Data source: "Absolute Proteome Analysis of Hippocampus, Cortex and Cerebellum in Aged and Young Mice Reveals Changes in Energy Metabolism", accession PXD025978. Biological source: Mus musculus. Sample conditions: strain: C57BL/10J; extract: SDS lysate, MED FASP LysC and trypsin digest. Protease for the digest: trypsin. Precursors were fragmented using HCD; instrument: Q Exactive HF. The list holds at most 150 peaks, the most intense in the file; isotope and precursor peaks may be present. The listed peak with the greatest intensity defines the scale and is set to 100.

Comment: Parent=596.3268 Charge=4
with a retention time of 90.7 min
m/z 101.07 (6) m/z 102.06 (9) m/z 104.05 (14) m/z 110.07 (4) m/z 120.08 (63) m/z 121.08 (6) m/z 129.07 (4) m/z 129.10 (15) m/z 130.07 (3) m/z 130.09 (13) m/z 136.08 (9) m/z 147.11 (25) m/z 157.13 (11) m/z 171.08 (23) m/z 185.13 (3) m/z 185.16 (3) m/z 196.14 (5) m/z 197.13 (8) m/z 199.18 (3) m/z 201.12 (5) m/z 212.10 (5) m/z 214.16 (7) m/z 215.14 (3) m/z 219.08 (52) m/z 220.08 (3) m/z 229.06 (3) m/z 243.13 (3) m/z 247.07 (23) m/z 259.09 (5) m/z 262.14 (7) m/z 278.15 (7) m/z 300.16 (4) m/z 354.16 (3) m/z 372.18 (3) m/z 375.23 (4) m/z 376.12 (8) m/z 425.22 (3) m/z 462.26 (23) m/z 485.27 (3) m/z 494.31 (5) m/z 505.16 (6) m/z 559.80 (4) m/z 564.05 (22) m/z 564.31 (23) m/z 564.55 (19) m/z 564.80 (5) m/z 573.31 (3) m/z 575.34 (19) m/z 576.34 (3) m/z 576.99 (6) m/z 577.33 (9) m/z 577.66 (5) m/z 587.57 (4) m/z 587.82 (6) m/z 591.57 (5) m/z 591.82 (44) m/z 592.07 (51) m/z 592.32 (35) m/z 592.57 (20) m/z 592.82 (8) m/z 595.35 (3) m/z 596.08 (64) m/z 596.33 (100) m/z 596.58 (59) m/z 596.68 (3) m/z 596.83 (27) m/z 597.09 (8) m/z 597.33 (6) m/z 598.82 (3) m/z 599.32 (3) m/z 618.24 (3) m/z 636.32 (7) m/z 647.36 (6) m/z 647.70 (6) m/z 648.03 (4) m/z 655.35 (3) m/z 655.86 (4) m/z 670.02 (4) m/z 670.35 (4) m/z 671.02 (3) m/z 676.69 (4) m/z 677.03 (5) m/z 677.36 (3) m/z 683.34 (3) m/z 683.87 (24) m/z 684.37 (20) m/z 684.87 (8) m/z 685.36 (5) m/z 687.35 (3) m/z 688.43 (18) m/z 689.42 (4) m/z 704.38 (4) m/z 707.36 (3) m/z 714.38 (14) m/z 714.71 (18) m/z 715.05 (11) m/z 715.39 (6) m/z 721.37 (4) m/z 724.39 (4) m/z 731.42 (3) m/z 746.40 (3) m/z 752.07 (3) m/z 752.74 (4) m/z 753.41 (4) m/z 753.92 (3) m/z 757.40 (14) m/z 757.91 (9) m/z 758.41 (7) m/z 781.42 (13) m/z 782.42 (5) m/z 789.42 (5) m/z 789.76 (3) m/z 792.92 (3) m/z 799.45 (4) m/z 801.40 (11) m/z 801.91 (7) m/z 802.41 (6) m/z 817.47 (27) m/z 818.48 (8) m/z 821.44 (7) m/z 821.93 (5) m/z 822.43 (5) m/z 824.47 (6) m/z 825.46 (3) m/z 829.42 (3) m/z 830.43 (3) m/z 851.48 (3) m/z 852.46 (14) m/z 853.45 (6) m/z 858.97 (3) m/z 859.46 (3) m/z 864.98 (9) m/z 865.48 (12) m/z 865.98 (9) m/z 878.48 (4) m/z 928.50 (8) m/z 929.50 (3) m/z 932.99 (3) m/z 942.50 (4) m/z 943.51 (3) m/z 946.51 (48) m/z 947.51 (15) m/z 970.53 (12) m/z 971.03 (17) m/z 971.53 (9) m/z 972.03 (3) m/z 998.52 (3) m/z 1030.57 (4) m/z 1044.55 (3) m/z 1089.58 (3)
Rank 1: QILRTEGAFGLYRGLAPNFMK [secure, 99%]
Mass error: +4.3 ppm
Matched intensity: 54%
Backbone bonds with an ion: 15 of 20
Taxon: Mus musculus
Measured neutral mass: 2381.278 Da
Order not shown by the fragments: R4-E6, Y12-R13, G14-L15, P17-N18
Labelled peaks:
m/z 596.33: prec^4+
m/z 120.08: imm F
m/z 596.58: prec^4+ isotope
m/z 592.07: prec-NH3^4+
m/z 591.82: prec-H2O^4+
m/z 592.32: prec-NH3^4+ isotope
m/z 596.83: prec^4+ 2nd isotope
m/z 147.11: y1
m/z 683.87: y12^2+
m/z 684.37: y12^2+ isotope
m/z 592.57: prec-NH3^4+ 2nd isotope
m/z 714.71: y19^3+ isotope
m/z 971.03: b18-NH3^2+
m/z 129.10: y1-H2O
m/z 714.38: y19^3+
m/z 757.40: y13^2+
m/z 852.46: b8-NH3
m/z 104.05: imm M
m/z 130.09: y1-NH3
m/z 781.42: b7-NH3
m/z 970.53: b18-H2O^2+
m/z 865.48: b16-NH3^2+
m/z 715.05: y19^3+ 2nd isotope
m/z 157.13: internal LA-CO
m/z 864.98: b16-H2O^2+
m/z 971.53: b18-NH3^2+ isotope
m/z 865.98: b16-NH3^2+ isotope
m/z 757.91: y13^2+ isotope
m/z 136.08: imm Y
m/z 102.06: imm E
m/z 592.82: prec-NH3^4+ 3rd isotope
m/z 684.87: y12^2+ 2nd isotope
m/z 636.32: y5
m/z 278.15: y2
m/z 758.41: y13^2+ 2nd isotope
m/z 821.44: y15^2+
m/z 214.16: a2
m/z 853.45: b8-NH3 isotope
m/z 101.07: a1
m/z 121.08: imm F isotope
m/z 715.39: y19^3+ 3rd isotope
m/z 494.31: b4-NH3
m/z 212.10: internal PN
m/z 782.42: b7-NH3 isotope
m/z 676.69: y18^3+
m/z 724.39: b6-NH3
m/z 655.86: y11^2+ isotope
m/z 129.07: internal GA
m/z 753.41: b13^2+
m/z 425.22: y3
m/z 1044.55: b19-NH3^2+
m/z 655.35: y11^2+
m/z 185.13: internal LA
m/z 972.03: b18-NH3^2+ 2nd isotope
m/z 792.92: y14^2+
m/z 707.36: y6
m/z 752.07: y20^3+
m/z 598.82: y10^2+
m/z 851.48: b8-H2O
m/z 599.32: y10^2+ isotope
Probable second peptide in the scan: DMEELLSLDK/2 at m/z 596.79, with b2 247.07, y2 262.14, y3 375.23, b3 376.12, y4 462.26, b4 505.16, y5 575.34, b5 618.24, y6 688.43, y7 817.47, y8 946.51